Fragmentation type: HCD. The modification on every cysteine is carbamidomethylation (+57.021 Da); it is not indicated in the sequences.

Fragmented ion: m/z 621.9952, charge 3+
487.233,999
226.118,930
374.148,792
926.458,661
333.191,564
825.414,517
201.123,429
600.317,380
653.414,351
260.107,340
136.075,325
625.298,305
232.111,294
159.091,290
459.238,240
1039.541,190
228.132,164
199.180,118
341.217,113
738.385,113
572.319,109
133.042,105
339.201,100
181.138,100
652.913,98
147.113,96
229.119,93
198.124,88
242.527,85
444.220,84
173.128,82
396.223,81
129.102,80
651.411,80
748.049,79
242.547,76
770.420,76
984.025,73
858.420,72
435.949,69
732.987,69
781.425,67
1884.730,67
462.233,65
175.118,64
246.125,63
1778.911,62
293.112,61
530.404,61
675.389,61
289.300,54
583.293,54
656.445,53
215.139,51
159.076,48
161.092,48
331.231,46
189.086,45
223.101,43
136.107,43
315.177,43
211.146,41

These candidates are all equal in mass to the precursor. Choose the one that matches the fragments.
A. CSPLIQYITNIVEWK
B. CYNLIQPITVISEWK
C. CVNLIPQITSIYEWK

The answer is C. Number of matched b and y ions: 3 for A, 3 for B and 10 for C.

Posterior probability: 0.99
Fragment assignments: [(129.102, "y1-H2O"), (133.042, "a1"), (136.075, "imm. Y"), (147.113, "y1"), (159.091, "imm. W"), (161.092, "internal TS-CO"), (173.128, "internal SI-CO"), (189.086, "internal TS"), (198.124, "internal PQ-CO"), (201.123, "internal SI"), (215.139, "internal IT"), (226.118, "internal PQ"), (228.132, "internal NL"), (232.111, "a2"), (260.107, "b2"), (293.112, "internal YE"), (333.191, "y2"), (339.201, "internal IPQ"), (341.217, "internal NLI"), (374.148, "b3"), (444.220, "y3-H2O"), (459.238, "a4"), (462.233, "y3"), (487.233, "b4"), (572.319, "a5"), (583.293, "b5-NH3"), (600.317, "b5"), (625.298, "y4"), (738.385, "y5"), (926.458, "y7")]